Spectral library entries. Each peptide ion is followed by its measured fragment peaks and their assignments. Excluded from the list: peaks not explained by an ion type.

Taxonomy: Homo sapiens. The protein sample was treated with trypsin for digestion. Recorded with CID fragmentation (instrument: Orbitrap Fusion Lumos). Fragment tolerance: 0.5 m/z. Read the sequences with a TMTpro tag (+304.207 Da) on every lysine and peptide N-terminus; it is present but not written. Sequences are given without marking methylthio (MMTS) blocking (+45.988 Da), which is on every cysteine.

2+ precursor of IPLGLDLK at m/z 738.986
390.30: 18% a1, 418.32: 57% b1, 419.33: 5% b1 isotope, 451.29: 9% y1
530.55: 4% y7^2+, 564.46: 18% y2, 565.33: 3% y2 isotope, 628.45: 5% b3
629.55: 1% b3 isotope, 679.44: 4% y3, 729.98: 5% parent-H2O^2+, 849.53: 8% y5
850.57: 1% y5 isotope, 913.51: 13% b6, 914.56: 3% b6 isotope, 1026.67: 4% b7
1027.76: 2% b7 isotope, 1059.62: 100% y7, 1060.59: 24% y7 isotope
Reliability: 99%

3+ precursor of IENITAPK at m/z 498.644
274.67: 54% y2^2+, 310.19: 4% y3^2+, 429.35: 2% b5-H2O^2+, 438.31: 7% b5^2+
451.39: 14% y1, 452.22: 1% y1 isotope, 464.88: 80% b6-H2O^2+, 473.71: 80% b6^2+
492.77: 23% parent-H2O^3+, 522.49: 7% b7^2+, 547.43: 4% b2, 548.36: 100% y2
549.33: 19% y2 isotope, 619.32: 3% y3, 946.54: 23% b6
Reliability: 95%

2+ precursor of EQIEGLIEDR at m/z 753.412
290.17: 37% y2, 419.15: 22% y3, 434.25: 34% b1, 532.34: 10% y4
562.23: 36% b2, 647.46: 14% a3, 675.39: 30% b3, 702.34: 74% y6
703.37: 29% y6 isotope, 744.28: 53% parent-H2O^2+, 804.36: 65% b4, 805.38: 11% b4 isotope
831.37: 28% y7, 861.43: 21% b5, 926.43: 10% y8-H2O, 944.40: 15% y8
974.53: 58% b6, 1054.53: 18% y9-H2O, 1055.47: 23% y9-NH3, 1072.58: 34% y9
1073.58: 13% y9 isotope, 1087.58: 35% b7, 1216.61: 86% b8, 1217.54: 18% b8 isotope
1331.70: 100% b9, 1332.60: 29% b9 isotope
Reliability: 99%